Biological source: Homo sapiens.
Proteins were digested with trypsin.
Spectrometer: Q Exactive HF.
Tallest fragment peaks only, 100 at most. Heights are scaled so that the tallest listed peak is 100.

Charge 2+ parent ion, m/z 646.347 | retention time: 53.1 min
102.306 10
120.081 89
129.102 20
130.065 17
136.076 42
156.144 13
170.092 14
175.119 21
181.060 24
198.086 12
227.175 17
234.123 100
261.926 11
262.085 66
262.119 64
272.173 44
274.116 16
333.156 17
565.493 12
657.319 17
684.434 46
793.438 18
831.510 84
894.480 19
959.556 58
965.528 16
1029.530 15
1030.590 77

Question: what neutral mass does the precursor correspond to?
1290.679 Da, where the mass equals 2 times (m/z − 1.00728).

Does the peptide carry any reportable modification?
Yes. On the peptide: oxidation on M2.

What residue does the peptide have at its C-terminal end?
Residue: arginine (R).

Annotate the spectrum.
175.119 [y(1)+ +R], 272.173 [y(2)+ +P], 684.434 [y(6)+], 831.510 [y(7)+ +F], 959.556 [y(8)+ +Q], 1030.590 [y(9)+ +A], 262.085 [b(2)+ +NM(+15.99)], 198.086 [b(2)-CH4SO+], 227.175 [int. LL], 120.081 [immonium F]

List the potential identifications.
{"NM(+15.99)AQFSVLLPR": "99%"}

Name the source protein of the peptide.
S-methyl-5'-thioadenosine phosphorylase (MTAP, Q13126), residues 272 to 282.

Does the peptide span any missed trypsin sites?
No site was missed.

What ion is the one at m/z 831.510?
The peak at m/z 831.510 comes from y(7)+, that is, the last 7 residues (FSVLLPR), charge 1+.

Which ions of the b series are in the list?
b2.